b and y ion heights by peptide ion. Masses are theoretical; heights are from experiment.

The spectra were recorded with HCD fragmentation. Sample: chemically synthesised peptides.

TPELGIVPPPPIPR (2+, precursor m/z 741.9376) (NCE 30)
* 199.11 -> 4 <b2>
* 272.17 -> 2 <y2>
* 328.15 -> 11 <b3>
* 387.24 -> 3 <y7^2>
* 441.23 -> 6 <b4>
* 482.31 -> 4 <y4>
* 498.26 -> 10 <b5>
* 579.36 -> 2 <y5>
* 611.34 -> 18 <b6>
* 676.41 -> 6 <y6>
* 710.41 -> 17 <b7>
* 773.47 -> 100 <y7>
* 872.54 -> 23 <y8>
* 985.62 -> 5 <y9>
* 1042.64 -> 17 <y10>
* 1155.72 -> 4 <y11>
* 1284.77 -> 2 <y12>

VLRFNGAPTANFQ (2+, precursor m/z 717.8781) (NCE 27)
* 147.08 -> 48 <y1>
* 213.16 -> 2 <b2>
* 294.14 -> 48 <y2>
* 369.26 -> 6 <b3>
* 408.19 -> 9 <y3>
* 428.25 -> 1 <b8^2>
* 478.77 -> 4 <b9^2>
* 479.22 -> 3 <y4>
* 516.33 -> 2 <b4>
* 571.31 -> 15 <b11^2>
* 630.37 -> 9 <b5>
* 644.84 -> 31 <b12^2>
* 677.33 -> 36 <y6>
* 687.39 -> 6 <b6>
* 748.36 -> 2 <y7>
* 758.43 -> 100 <b7>
* 805.38 -> 1 <y8>
* 855.48 -> 2 <b8>
* 956.53 -> 14 <b9>
* 1027.57 -> 27 <b10>
* 1141.61 -> 50 <b11>
* 1222.60 -> 3 <y11>
* 1288.68 -> 23 <b12>

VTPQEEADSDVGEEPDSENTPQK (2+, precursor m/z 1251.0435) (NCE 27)
* 201.12 -> 1 <b2>
* 372.22 -> 26 <y3>
* 426.23 -> 1 <b4>
* 473.27 -> 5 <y4>
* 587.31 -> 5 <y5>
* 684.32 -> 4 <b6>
* 716.36 -> 3 <y6>
* 755.36 -> 5 <b7>
* 803.39 -> 9 <y7>
* 870.38 -> 5 <b8>
* 957.42 -> 3 <b9>
* 1015.47 -> 38 <y9>
* 1072.44 -> 8 <b10>
* 1144.51 -> 16 <y10>
* 1150.99 -> 100 <y21^2>
* 1171.51 -> 11 <b11>
* 1201.51 -> 4 <y22^2>
* 1228.53 -> 3 <b12>
* 1273.55 -> 4 <y11>
* 1330.58 -> 32 <y12>
* 1357.58 -> 4 <b13>
* 1429.64 -> 9 <y13>
* 1486.62 -> 7 <b14>
* 1544.67 -> 4 <y14>
* 1631.70 -> 8 <y15>
* 1746.73 -> 5 <y16>
* 1817.77 -> 4 <y17>
* 1946.81 -> 3 <y18>

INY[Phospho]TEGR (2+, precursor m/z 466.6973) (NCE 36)
* 175.12 -> 19 <y1>
* 228.13 -> 10 <b2>
* 232.14 -> 37 <y2>
* 361.18 -> 13 <y3>
* 462.23 -> 28 <y4>
* 471.16 -> 2 <b3>
* 705.26 -> 47 <y5>
* 819.30 -> 100 <y6>

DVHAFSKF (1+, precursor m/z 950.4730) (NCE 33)
* 294.18 -> 6 <y2>
* 352.16 -> 100 <b3>
* 381.21 -> 5 <y3>
* 423.20 -> 85 <b4>
* 528.28 -> 7 <y4>
* 570.27 -> 27 <b5>
* 599.32 -> 10 <y5>
* 657.30 -> 12 <b6>
* 736.38 -> 10 <y6>
* 785.39 -> 7 <b7>
* 835.45 -> 4 <y7>

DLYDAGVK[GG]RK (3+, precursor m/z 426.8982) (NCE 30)
* 147.11 -> 3 <y1>
* 229.12 -> 11 <b2>
* 273.18 -> 2 <y3^2>
* 303.21 -> 3 <y2>
* 322.71 -> 4 <y4^2>
* 351.22 -> 15 <y5^2>
* 386.74 -> 56 <y6^2>
* 444.26 -> 54 <y7^2>
* 525.79 -> 100 <y8^2>
* 545.35 -> 10 <y3>
* 582.33 -> 3 <y9^2>
* 644.42 -> 6 <y4>
* 701.44 -> 17 <y5>
* 772.48 -> 16 <y6>
* 887.51 -> 10 <y7>